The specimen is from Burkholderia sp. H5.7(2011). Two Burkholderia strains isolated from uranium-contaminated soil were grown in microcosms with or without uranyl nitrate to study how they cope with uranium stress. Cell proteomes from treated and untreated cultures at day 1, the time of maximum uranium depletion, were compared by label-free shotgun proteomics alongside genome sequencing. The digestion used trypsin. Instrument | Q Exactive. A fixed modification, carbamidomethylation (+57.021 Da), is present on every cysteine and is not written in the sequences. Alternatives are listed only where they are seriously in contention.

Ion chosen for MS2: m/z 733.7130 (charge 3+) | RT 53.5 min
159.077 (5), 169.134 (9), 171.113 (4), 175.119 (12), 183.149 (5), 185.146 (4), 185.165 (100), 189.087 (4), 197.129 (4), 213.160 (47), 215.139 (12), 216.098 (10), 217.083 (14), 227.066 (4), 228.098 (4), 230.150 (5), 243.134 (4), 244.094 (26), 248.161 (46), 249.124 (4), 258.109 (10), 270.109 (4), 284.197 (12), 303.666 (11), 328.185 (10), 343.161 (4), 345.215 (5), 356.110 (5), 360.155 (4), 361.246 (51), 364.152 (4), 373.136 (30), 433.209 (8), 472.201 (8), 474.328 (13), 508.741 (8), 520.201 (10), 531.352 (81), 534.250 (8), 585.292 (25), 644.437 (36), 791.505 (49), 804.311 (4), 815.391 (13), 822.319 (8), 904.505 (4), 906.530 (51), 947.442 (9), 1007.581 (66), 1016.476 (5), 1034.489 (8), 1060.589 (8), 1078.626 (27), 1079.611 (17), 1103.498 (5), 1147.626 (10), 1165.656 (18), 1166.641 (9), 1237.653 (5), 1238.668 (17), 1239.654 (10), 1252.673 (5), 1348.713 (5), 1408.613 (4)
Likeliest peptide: IVDQEFTNSSATDFLGILTK
Certainty: high, 99%
Modified residues: none
Elemental formula: C98H155N23O34
Mass error: +2.9 ppm
Share of listed intensity explained: 83%
Bond coverage: 14 of 19
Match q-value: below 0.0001
Residues whose order the peaks leave open: I1-V2, Q4-E5, F6-N8, T19-K20
Matched peaks: {"internal SA": 159.08, "internal LG": 171.11, "a2": 185.17, "internal TD-CO": 189.09, "internal LT-H2O": 197.13, "b2": 213.16, "internal LT": 215.14, "internal TN": 216.10, "internal TD": 217.08, "y2-H2O": 230.15, "internal DQ": 244.09, "y2": 248.16, "internal FT": 249.12, "internal QE": 258.11, "internal LGI": 284.20, "b3": 328.19, "internal VDQ": 343.16, "internal NSSA": 360.16, "y3": 361.25, "internal TDF": 364.15, "internal DQE": 373.14, "internal DFLG": 433.21, "y4": 474.33, "y5": 531.35, "b5": 585.29, "y6": 644.44, "y7": 791.51, "b7-H2O": 815.39, "y8": 906.53, "b8": 947.44, "y9": 1007.58, "b9-H2O": 1016.48, "b9": 1034.49, "y10-H2O": 1060.59, "y10": 1078.63, "b10-H2O": 1103.50, "y11-H2O": 1147.63, "y11": 1165.66, "y12": 1252.67, "y13-H2O": 1348.71, "b13": 1408.61}